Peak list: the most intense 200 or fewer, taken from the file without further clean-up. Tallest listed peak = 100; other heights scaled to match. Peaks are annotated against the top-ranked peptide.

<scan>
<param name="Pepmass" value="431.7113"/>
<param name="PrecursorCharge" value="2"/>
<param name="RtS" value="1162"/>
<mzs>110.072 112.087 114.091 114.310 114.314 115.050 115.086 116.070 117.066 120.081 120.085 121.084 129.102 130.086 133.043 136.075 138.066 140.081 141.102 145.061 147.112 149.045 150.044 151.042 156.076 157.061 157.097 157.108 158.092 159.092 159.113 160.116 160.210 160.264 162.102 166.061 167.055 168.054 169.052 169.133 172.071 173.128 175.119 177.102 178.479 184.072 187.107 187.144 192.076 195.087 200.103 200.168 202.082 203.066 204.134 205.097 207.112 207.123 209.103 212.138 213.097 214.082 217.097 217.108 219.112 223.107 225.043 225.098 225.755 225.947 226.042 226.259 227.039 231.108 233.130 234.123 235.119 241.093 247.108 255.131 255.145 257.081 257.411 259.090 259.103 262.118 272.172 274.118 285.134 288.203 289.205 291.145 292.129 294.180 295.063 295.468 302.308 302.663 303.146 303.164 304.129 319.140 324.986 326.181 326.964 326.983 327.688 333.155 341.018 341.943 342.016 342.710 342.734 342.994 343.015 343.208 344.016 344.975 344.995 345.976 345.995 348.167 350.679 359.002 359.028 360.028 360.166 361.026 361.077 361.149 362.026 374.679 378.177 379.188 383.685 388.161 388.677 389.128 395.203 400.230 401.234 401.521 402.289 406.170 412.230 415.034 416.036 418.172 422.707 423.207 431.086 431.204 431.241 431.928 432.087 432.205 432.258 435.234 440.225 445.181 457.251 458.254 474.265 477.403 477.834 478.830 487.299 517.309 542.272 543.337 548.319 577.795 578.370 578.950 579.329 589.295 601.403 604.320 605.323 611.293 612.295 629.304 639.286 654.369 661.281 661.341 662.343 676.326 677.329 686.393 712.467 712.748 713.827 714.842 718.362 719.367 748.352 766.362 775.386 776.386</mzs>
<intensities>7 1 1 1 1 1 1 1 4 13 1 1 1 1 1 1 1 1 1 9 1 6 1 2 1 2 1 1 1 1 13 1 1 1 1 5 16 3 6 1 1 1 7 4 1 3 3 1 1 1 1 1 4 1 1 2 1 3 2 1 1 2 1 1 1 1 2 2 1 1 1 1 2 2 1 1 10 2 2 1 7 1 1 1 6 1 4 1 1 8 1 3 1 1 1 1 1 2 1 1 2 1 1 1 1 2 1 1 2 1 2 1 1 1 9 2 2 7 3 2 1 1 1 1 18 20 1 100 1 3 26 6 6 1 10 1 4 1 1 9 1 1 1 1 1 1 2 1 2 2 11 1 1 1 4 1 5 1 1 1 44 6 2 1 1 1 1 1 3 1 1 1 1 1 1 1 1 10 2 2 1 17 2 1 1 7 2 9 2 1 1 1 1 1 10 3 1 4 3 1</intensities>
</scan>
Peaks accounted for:
175.119  y(1)
272.172  y(2)
343.208  y(3)
400.230  y(4)
457.251  y(5)
604.320  y(6)
302.663  y(6)(2+)
661.341  y(7)
718.362  y(8)
775.386  y(9)
145.061  b(2)
202.082  b(3)
259.103  b(4)
406.170  b(5)
157.108  y(1)-H2O
158.092  y(1)-NH3
255.145  y(2)-NH3
326.181  y(3)-NH3
440.225  y(5)-NH3
184.072  b(3)-H2O
241.093  b(4)-H2O
388.161  b(5)-H2O
445.181  b(6)-H2O
117.066  a(2)
231.108  a(4)
378.177  a(5)
422.707  prec-H2O(2+)
172.071  GGG internal
262.118  GGF internal
319.140  GGGF internal
333.155  FGGA internal
112.087  Imm-R-NH3
120.081  Imm-F
121.084  Imm-F 13C
303.164  y(6)(2+) 13C
401.234  y(4) 13C
423.207  prec-H2O(2+) 13C
458.254  y(5) 13C
605.323  y(6) 13C
662.343  y(7) 13C
719.367  y(8) 13C
776.386  y(9) 13C
Peptide call: SGGGFGGAPR
Probability: 99%
Formula: C36H55N13O12 | Calculated monoisotopic mass: 861.4093 Da | Precursor error: -1.5 ppm | Matched intensity: 29% | Backbone bonds with an ion: 9 of 9 | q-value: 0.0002 | Stretches of unproven order: none
Likely also present: PHSFGYR/2 at m/z 432.21, with b(2) 235.119, y(3) 395.203, y(4) 542.272, y(5) 629.304, y(6) 766.362

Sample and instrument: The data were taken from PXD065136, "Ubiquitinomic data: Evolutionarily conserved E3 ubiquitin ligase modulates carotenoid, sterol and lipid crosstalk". Species of origin: Phaffia rhodozyma. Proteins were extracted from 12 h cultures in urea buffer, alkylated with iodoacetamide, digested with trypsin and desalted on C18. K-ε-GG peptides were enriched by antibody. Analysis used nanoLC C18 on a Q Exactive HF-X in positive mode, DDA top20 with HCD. The sample: strain: CBS 6938; genotype: wild type; material: cells; time: 12 h culture; extract: K-ε-GG ubiquitin remnant peptide enrichment. Digested with trypsin. The measurements used Q Exactive HF-X as the mass spectrometer and HCD for fragmentation.